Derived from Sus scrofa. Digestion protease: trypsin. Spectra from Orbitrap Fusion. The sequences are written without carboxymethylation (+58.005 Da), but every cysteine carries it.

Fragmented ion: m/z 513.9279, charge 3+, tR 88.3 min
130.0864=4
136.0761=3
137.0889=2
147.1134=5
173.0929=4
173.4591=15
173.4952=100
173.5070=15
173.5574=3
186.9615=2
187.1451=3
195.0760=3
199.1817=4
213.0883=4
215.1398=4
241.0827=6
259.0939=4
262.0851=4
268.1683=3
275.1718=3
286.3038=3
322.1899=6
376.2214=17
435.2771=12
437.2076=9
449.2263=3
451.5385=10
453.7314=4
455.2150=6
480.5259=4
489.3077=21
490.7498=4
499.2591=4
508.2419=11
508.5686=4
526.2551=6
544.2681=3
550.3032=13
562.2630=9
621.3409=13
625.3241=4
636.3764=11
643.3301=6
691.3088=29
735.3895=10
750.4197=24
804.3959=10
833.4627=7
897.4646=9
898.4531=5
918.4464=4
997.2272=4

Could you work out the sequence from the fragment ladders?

Precursor m/z = 513.9279, charge = 3+, neutral mass = 1538.762 Da.

y series, C-terminal residue first, counted from water plus a proton (19.018):
y1 147.1134: +128.0956 = K
y2 275.1718: +128.0584 = Q
y3 376.2214: +101.0496 = T
y4 489.3077: +113.0863 = L/I
y5 636.3764: +147.0687 = F
y6 750.4197: +114.0433 = N
y7 897.4646: +147.0449 = M(+15.99)
Between the last y ion and the whole peptide (MH+): 642.30 = a gap, not read here

b ladder (N-terminus first), start = proton (1.007):
b2 259.0939: +258.0866 = a gap that could be C(+58.01) + P, or E + E
b? 544.2681: +285.1742 = a gap, not read here
b? 643.3301: +99.0620 = V

Result: [gap 258.0866][gap 285.1742]VM[Oxidation]NFLTQK, incomplete where a mass is shown. L stands for leucine or isoleucine, which have the same mass.

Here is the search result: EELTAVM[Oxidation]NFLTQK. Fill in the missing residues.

EE accounts for the 258.0866 gap (calc. 258.085).
LTA accounts for the 285.1742 gap (calc. 285.169).
Total: 1538.765 Da calculated, 1538.762 Da from the precursor.

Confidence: almost certain, 99%
Fragment ions: y6 (750.42); y4 (489.31); y3 (376.22); y5 (636.38); y7 (897.46); b5-H2O (526.26); b6 (643.33); b4-H2O (455.22); b2-H2O (241.08); y1 (147.11); b6-H2O (625.32); b2 (259.09); y1-NH3 (130.09); y2 (275.17); b5 (544.27); y7 2+ (449.23)